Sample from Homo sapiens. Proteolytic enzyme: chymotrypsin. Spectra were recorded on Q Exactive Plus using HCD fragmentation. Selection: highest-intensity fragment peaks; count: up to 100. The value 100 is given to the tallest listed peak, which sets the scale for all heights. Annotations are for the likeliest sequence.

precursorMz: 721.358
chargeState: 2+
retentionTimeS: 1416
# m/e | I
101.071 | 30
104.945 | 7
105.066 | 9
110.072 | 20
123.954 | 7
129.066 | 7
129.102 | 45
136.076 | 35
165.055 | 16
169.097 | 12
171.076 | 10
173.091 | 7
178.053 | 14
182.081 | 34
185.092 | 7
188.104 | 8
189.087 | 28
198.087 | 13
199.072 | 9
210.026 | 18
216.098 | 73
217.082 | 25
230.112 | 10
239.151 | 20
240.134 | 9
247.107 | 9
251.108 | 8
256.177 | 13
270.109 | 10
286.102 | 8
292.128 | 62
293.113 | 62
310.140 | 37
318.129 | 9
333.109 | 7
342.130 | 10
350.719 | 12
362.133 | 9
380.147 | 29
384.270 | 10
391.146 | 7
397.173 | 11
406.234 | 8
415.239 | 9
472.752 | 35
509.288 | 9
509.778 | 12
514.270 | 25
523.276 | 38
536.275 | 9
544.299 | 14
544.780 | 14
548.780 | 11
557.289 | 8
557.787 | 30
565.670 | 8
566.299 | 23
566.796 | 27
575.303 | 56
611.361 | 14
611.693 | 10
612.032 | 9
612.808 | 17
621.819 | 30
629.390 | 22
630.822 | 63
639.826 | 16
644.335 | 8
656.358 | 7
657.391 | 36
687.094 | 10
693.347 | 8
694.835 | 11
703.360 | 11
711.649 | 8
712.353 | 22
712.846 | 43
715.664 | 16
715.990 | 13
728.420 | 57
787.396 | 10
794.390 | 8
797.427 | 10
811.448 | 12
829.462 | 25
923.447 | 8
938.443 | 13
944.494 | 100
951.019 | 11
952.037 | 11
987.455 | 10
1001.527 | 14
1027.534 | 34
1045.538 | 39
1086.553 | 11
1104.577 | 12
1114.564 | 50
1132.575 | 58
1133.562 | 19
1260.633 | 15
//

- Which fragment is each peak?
  101.07 = Imm-Q | 136.08 = Imm-Y | 171.08 = int. TS-H2O | 173.09 = int. AT | 182.08 = y1 | 188.10 = int. SQ-CO | 189.09 = int. TS | 198.09 = int. SQ-H2O | 199.07 = int. TD-H2O | 216.10 = int. SQ | 217.08 = int. TD | 239.15 = b2-NH3 | 256.18 = b2 | 292.13 = y2-H2O | 293.11 = y2-NH3 | 310.14 = y2 | 318.13 = int. TDT | 380.15 = y3-NH3 | 384.27 = b3 | 397.17 = y3 | 406.23 = b7-H2O++ | 415.24 = b7++ | 472.75 = b8++ | 514.27 = b9-H2O++ | 523.28 = b9++ | 544.30 = b4 | 557.79 = b10-H2O++ | 566.80 = b10++ | 621.82 = b11-H2O++ | 629.39 = a5 | 630.82 = b11++ | 657.39 = b5 | 712.35 = precursor-H2O++ | 712.85 = precursor-NH3++ | 728.42 = b6 | 811.45 = b7-H2O | 829.46 = b7 | 944.49 = b8 | 1027.53 = b9-H2O | 1045.54 = b9 | 1104.58 = a10 | 1114.56 = b10-H2O | 1132.58 = b10 | 1260.63 = b11

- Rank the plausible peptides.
  * VRKC(+57.02)IATDTSQY (99%)

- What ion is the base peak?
  Peak m/z 944.494 -> b8: the first 8 residues (VRKCIATD), charge 1+.

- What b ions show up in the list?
  b2, b3, b4, b5, b6, b7, b8, b9, b10 and b11.

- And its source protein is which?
  Myotubularin-related protein 10 (MTMR10, Q9NXD2), residues 51 to 62.

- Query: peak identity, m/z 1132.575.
  m/z: 1132.575 | Ion: b10 | Description: the first 10 residues (VRKCIATDTS), charge 1+